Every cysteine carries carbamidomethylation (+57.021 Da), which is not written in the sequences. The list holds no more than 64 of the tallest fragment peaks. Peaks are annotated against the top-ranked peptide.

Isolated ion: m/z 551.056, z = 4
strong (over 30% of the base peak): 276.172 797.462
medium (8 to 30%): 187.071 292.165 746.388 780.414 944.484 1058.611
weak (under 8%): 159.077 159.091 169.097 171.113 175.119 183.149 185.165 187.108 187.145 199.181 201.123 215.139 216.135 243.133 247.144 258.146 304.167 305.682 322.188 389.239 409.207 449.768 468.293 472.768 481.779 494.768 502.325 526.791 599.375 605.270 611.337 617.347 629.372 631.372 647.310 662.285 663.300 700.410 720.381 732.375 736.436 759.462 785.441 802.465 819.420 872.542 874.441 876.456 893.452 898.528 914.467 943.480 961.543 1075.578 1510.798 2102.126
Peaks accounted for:
389.24 y3 +IEK
502.33 y4 +L
599.38 y5 +P
736.44 y6 +H
961.54 y8 +PQ
1075.58 y9 +N
2102.13 y18
258.15 y2-18
472.77 y8-17^2
720.38 b7-17
Proposed peptide: VPDSKPIFEINPQHPLIEK
Reliability: fairly confident
Other contenders: none
PTMs: none
Molecular formula: C102H161N25O29
Explained intensity: 10%
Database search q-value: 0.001
Precursor neutral mass: 2200.195 Da
Residues the ladder does not order: P2-I10, P12-Q13, I17-K19

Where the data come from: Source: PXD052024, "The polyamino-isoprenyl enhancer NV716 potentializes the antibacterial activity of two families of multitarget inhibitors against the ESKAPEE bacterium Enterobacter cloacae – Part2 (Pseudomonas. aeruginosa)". The sample derives from Pseudomonas aeruginosa BWHPSA046. Experimental condition: strain: PAO1; material: total cell lysate; extract: streptavidin enrichment of desthiobiotin-clicked proteins. For digestion, trypsin was used. Mass spectrometer used: Q Exactive Plus. The peak lists were processed by MaxQuant, which moves fragments of known charge to their 1+ m/z.